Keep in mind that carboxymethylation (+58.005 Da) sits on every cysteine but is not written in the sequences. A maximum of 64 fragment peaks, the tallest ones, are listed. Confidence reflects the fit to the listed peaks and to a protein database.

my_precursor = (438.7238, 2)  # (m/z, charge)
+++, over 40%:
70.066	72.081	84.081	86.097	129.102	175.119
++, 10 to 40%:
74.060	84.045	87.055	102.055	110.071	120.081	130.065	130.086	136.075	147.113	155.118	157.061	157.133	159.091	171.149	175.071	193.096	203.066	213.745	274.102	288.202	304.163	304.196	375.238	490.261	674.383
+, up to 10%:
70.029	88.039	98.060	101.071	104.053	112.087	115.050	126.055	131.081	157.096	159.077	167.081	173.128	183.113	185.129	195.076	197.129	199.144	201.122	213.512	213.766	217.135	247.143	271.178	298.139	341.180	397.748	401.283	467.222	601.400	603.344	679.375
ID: SDALDSLR - 0.99
Theoretical neutral mass: 875.4349 Da | Intensity explained: 28% | Bond coverage: 6 of 7 | From protein: Glycerophosphocholine cholinephosphodiesterase ENPP6 (ENPP6, A0A5F4WC01) | Protein's organism: Callithrix jacchus | Order not shown by the fragments: S1-D2
Ions assigned: 86.097 = immonium L/I | 88.039 = immonium D | 112.087 = immonium R-NH3 | 175.071 = a2 | 175.119 = y1 | 203.066 = b2 | 271.178 = y2-NH3 | 274.102 = b3 | 288.202 = y2 | 375.238 = y3 | 490.261 = y4 | 603.344 = y5 | 674.383 = y6

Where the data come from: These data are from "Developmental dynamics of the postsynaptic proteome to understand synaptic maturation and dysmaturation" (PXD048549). Species in the dataset: Callithrix jacchus and Mus musculus. The study tracks how the protein composition of the postsynaptic density changes during brain development in mice (2 to 12 weeks) and common marmosets (0 to 24 months) using label-free proteomics of purified postsynaptic density fractions. This dataset holds a single marmoset brain run, so it supports no within-dataset comparison. Conditions of this sample: health: normal; time: adult; extract: postsynaptic density fraction. Proteolytic enzyme: trypsin. Instrument: Q Exactive HF-X (fragmentation by HCD).